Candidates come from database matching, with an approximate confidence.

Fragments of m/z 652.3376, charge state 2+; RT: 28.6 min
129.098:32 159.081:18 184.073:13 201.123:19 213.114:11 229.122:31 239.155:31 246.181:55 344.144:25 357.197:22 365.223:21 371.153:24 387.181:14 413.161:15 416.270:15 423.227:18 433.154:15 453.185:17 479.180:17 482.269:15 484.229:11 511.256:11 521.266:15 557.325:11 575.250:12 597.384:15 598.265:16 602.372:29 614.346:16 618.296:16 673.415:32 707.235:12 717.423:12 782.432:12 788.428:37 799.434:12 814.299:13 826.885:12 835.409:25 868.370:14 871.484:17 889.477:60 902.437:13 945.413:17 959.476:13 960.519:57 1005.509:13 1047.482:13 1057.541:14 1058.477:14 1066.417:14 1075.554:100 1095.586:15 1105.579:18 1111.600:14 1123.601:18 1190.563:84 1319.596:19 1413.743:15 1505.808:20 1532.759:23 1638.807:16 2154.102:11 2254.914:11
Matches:
1. LDDATDAWGIKV: firm
Mods: none
Elemental formula: C58H90N14O20
Calculated mass: 1302.6456 Da
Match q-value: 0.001
Source protein: Stomatin (STOM, P27105)
Protein positions: 178-189
Ions assigned: 201.123 -> a2 | 229.122 -> b2 | 246.181 -> y2 | 344.144 -> b3 | 357.197 -> WGI internal | 602.372 -> y5 | 673.415 -> y6 | 788.428 -> y7 | 871.484 -> y8-H2O | 889.477 -> y8 | 945.413 -> b9 | 960.519 -> y9 | 1057.541 -> y10-H2O | 1058.477 -> b10 | 1075.554 -> y10 | 1190.563 -> y11

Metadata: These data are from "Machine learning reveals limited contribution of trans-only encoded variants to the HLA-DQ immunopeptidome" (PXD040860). Organism(s): Homo sapiens. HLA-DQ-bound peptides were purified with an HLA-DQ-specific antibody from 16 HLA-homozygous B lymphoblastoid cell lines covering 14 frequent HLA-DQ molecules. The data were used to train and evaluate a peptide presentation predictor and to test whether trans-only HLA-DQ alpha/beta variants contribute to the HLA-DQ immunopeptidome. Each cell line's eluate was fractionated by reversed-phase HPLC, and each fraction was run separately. HLA-DQ affinity purification with SPVL3 antibody from cell pellets, acid elution, offline C18 RP-HPLC fractionation at pH 2 (2-min fractions), with iRT peptides added; nanoLC C18 gradient, TripleTOF 5600, positive mode IDA with CID. Experimental condition: run type: fraction series; strain: IHW09075; material: HLA-homozygous B lymphoblastoid cells; medium: RPMI with 15% fetal bovine serum and sodium pyruvate; extract: HLA-DQ-bound peptides (SPVL3 antibody affinity eluate); fraction: RP-HPLC fraction 23. Enzyme: none (no digestion step). Source instrument: TripleTOF 5600.